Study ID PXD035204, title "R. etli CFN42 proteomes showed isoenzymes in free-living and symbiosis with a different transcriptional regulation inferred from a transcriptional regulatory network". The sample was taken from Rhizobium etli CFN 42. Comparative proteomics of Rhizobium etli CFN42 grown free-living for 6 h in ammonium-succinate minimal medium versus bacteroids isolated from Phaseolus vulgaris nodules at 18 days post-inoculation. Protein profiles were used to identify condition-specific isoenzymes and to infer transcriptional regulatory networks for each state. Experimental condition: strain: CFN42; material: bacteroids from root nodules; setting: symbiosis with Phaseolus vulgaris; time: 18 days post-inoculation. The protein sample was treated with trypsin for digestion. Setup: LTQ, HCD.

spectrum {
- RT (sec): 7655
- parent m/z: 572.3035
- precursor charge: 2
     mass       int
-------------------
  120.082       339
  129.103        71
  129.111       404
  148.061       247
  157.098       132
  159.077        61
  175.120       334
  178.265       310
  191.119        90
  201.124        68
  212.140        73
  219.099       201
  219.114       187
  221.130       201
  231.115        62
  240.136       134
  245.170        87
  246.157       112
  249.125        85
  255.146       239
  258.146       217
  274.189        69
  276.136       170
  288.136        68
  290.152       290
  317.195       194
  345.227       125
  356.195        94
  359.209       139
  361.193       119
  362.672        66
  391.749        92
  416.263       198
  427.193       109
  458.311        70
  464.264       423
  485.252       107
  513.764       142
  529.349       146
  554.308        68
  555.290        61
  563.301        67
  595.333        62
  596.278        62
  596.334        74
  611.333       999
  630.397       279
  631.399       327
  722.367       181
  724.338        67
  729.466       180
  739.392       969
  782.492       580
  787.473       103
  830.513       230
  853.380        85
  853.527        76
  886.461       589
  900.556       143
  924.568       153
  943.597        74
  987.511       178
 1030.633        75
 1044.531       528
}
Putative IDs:
- VGTFQFFAAR - 99%
Modifications: none | Chemical formula: C55H78N14O13 | Calculated mass: 1142.5873 Da | Bond coverage: 9 of 9 | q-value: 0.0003 | Order not fixed by the main ion series: none
Peak labels: {"y1": 175.120, "y2": 246.157, "y3": 317.195, "y4": 464.264, "y5": 611.333, "y6": 739.392, "y7": 886.461, "y8": 987.511, "y9": 1044.531, "b2": 157.098, "b3": 258.146, "y6-17": 722.367, "y8-18^2": 485.252, "y9-18^2": 513.764, "b3-18": 240.136, "a2": 129.103, "precursor-18^2": 563.301, "internal GT": 159.077, "internal FA-28": 191.119, "internal FA": 219.114, "internal TF-28": 221.130, "internal TF-18": 231.115, "internal TF": 249.125, "internal FQ": 276.136, "internal FAA": 290.152, "imm. F": 120.082}